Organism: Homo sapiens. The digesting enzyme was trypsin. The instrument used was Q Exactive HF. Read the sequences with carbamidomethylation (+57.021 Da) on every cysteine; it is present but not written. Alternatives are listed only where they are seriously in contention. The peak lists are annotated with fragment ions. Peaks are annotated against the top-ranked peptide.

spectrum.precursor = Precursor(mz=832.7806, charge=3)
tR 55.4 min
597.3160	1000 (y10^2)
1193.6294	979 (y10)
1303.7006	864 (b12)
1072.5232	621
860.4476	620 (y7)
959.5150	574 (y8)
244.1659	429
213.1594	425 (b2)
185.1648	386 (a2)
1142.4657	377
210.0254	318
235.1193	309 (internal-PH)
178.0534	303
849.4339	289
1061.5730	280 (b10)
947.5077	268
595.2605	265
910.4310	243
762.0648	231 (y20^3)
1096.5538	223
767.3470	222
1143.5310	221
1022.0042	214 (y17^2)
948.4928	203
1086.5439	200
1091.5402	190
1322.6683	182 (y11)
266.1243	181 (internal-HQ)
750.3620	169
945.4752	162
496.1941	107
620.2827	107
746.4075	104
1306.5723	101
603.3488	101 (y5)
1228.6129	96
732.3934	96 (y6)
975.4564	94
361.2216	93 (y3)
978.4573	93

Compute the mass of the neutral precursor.
The m/z less the proton mass (1.00728), all multiplied by 3, is 2495.320 Da.

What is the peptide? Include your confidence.
VILGAHQEVNLEPHVQEIEVSR, very strong